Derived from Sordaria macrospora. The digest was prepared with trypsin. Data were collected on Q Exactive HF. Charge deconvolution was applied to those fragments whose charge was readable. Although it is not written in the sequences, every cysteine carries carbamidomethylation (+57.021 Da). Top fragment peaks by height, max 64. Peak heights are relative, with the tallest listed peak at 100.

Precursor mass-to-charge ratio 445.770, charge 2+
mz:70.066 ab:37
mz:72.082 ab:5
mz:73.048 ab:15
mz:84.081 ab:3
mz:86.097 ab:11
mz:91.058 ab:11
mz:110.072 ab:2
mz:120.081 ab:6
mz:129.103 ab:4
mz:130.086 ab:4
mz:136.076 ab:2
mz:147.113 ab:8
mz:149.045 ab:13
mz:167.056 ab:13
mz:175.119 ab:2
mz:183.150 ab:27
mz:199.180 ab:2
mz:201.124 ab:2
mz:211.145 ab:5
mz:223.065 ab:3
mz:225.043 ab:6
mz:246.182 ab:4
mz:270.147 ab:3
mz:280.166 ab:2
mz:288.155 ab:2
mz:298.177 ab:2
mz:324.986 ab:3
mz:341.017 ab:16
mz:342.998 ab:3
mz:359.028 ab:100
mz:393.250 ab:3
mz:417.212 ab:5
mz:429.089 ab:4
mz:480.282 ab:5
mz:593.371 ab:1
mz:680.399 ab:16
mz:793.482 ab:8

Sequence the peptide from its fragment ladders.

The precursor appears at m/z 445.770 with charge 2+; its neutral mass is 889.525 Da.

y series (read from the C-terminus; start 19.018, water plus a proton):
y1 147.113: +128.095 = K
y2 246.182: +99.069 = V
y3 393.250: +147.068 = F
y4 480.282: +87.032 = S
y5 593.371: +113.089 = L/I
y6 680.399: +87.028 = S
y7 793.482: +113.083 = L/I
What is left from the last y ion to MH+: 97.05 = P

b series, read from the N-terminus, starting from a proton (1.007):
b2 211.145: +210.138 = a gap (could be L/I + P, in either order)
b3 298.177: +87.032 = S

Matched to PLSLSFVK, 889.527 Da calc. Telling L from I takes more than these masses.

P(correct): 99%
Matched peaks:
| m/z | ion |
|---|---|
| 70.07 | immonium P |
| 72.08 | immonium V |
| 84.08 | immonium K-NH3 |
| 86.10 | immonium L/I |
| 120.08 | immonium F |
| 129.10 | y_1-H2O |
| 130.09 | y_1-NH3 |
| 147.11 | y_1 |
| 183.15 | a_2 |
| 211.15 | b_2 |
| 246.18 | y_2 |
| 270.15 | int. SLS-H2O |
| 280.17 | b_3-H2O |
| 288.16 | int. SLS |
| 298.18 | b_3 |
| 393.25 | y_3 |
| 480.28 | y_4 |
| 593.37 | y_5 |
| 680.40 | y_6 |
| 793.48 | y_7 |